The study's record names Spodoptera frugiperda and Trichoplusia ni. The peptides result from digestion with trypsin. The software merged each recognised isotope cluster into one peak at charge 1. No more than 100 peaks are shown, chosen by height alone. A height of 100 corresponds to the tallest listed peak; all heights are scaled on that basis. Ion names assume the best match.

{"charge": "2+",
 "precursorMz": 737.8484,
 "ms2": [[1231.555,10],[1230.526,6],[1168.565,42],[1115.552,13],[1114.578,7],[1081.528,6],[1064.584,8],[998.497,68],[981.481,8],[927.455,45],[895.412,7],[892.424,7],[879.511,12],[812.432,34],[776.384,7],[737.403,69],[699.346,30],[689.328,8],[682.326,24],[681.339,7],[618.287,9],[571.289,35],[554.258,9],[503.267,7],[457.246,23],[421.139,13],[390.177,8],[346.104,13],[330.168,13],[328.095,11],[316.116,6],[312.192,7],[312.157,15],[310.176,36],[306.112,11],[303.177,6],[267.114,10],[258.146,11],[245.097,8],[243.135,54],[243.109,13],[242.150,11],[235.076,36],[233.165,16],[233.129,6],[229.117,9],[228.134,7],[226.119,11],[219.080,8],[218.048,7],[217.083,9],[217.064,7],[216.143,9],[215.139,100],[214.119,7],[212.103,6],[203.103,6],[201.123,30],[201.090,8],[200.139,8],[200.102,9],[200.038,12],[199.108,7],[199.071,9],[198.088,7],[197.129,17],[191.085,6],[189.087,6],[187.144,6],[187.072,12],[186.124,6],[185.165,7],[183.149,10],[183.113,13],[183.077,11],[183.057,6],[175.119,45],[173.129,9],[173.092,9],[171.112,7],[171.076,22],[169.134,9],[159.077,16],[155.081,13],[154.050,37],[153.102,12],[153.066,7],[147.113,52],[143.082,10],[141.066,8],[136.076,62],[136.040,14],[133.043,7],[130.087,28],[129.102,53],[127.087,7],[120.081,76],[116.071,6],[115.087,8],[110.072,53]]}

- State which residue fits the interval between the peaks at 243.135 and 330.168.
  A gap of 87.033 fits serine (S), residue mass 87.032.

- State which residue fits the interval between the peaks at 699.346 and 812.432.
  A difference of 113.086 is observed; it matches leucine or isoleucine (L/I), residue mass 113.084.

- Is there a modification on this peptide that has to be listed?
  Yes, the peptide bears oxidation on M4.

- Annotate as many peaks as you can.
  147.113 y1, 310.176 y2, 457.246 y3, 571.289 y4, 699.346 y5, 812.432 y6, 927.455 y7, 998.497 y8, 243.135 b2, 330.168 b3, 129.102 y1-18, 130.087 y1-17, 554.258 y4-17, 682.326 y5-17, 981.481 y8-17, 1081.528 y9-64, 1168.565 y10-64, 312.157 b3-18, 215.139 a2, 159.077 int. AD-28, 187.072 int. AD, 189.087 int. ES-28, 191.085 int. M(ox)A-28, 199.071 int. ES-18, 201.123 int. DI-28, 217.064 int. SM(ox)-18, 217.083 int. ES, 219.080 int. M(ox)A, 229.117 int. DI, 235.076 int. SM(ox), 242.150 int. IQ, 243.109 int. QN, 306.112 int. SM(ox)A, 390.177 int. QNF, 421.139 int. SM(ox)AD, 120.081 Imm-F, 136.076 Imm-Y, 216.143 a2 isotope

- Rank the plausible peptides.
  LESM(ox)ADIQNFYK
Assignment confidence: high
Not ruled out: none close